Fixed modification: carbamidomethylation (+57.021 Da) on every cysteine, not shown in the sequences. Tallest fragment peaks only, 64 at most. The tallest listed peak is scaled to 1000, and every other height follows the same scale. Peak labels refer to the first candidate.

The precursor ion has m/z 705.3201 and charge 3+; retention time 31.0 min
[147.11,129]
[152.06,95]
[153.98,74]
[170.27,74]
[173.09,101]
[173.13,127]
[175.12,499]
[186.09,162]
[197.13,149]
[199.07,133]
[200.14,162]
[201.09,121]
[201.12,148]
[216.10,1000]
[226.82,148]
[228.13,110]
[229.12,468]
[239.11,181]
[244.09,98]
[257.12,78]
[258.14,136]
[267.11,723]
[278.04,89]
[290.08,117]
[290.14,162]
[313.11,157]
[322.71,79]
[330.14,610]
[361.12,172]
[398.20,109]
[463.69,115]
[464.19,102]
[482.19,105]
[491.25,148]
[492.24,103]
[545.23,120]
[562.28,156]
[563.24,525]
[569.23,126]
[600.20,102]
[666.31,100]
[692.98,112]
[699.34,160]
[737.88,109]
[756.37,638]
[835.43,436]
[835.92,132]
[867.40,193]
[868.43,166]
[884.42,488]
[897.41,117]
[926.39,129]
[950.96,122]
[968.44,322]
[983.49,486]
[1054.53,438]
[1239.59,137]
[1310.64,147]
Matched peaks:
mz,ion
147.11,y1
199.07,b2-NH3
216.10,b2
258.14,y2-H2O
313.11,b3-NH3
330.14,b3
361.12,internal CEA
491.25,y4
492.24,y9++
562.28,y5
699.34,y6
756.37,y7
867.40,y8-NH3
884.42,y8
983.49,y9
1054.53,y10
Sequences that fit:
1. TNNLCEAAN[Deamidated]AAVQGHASQEK: possible
2. TNNLCEAANAAVQGHASQEK isolated at M+1: unlikely
3. TNN[Deamidated]LCEAANAAVQGHASQEK: unlikely
Protein: Talin-1 (TLN1, Q9Y490); Precursor neutral mass: 2112.938 Da

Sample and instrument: The sample was sourced from Homo sapiens. Recorded for this sample: clinical group: rheumatoid arthritis; material: CD4+ T cells; treatment: tocilizumab; time: 4 months; method: LC-MS/MS Q Exactive. Method used for fragmentation: HCD.